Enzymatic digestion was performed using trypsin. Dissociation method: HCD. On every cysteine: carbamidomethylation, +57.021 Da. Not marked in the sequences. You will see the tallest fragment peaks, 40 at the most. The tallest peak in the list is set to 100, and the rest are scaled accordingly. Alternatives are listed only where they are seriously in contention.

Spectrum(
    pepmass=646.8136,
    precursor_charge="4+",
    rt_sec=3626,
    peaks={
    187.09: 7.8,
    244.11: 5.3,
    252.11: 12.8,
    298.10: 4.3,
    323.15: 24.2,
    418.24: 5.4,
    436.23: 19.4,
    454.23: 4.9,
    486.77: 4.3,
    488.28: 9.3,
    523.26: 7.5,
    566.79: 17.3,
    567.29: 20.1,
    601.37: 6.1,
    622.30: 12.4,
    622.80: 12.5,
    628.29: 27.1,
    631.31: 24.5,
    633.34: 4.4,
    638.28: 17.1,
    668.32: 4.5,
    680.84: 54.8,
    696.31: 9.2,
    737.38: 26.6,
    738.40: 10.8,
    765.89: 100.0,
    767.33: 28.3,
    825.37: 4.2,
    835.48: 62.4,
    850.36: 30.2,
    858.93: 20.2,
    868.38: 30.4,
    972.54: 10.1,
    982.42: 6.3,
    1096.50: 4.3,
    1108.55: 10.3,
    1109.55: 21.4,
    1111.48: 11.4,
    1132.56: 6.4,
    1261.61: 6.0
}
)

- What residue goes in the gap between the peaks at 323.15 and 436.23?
  Difference 113.08, in line with leucine or isoleucine (L/I) (residue mass 113.08).

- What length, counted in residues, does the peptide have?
  22 amino acid residues.

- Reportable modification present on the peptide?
  Yes. Reportable: carbamylation on the N-terminus.

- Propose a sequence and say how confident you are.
  (carb)-AHALSDETWGLVECHPHLALER
Est. probability: 0.99
Also possible: n/a

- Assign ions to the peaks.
  244.11	internal WG
252.11	b2
298.10	internal CH
323.15	b3
418.24	y7 2+
436.23	b4
454.23	y11 3+
486.77	y8 2+
488.28	y4
523.26	b5
566.79	y9 2+
567.29	y9 2+ M+1
601.37	y5
622.30	y10-H2O 2+
622.80	y10-H2O 2+ M+1
631.31	y10 2+
638.28	b6
680.84	y11 2+
737.38	y12 2+
765.89	y13 2+
767.33	b7
835.48	y7
850.36	b8-H2O
858.93	y14 2+
868.38	b8
972.54	y8
1111.48	b10
1132.56	y9
1261.61	y10

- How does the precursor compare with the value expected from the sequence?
  Against the calculated m/z of 646.8145, the error is -1.4 ppm.

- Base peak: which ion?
  m/z 765.89: y13 2+, the last 13 residues (GLVECHPHLALER), charge 2+.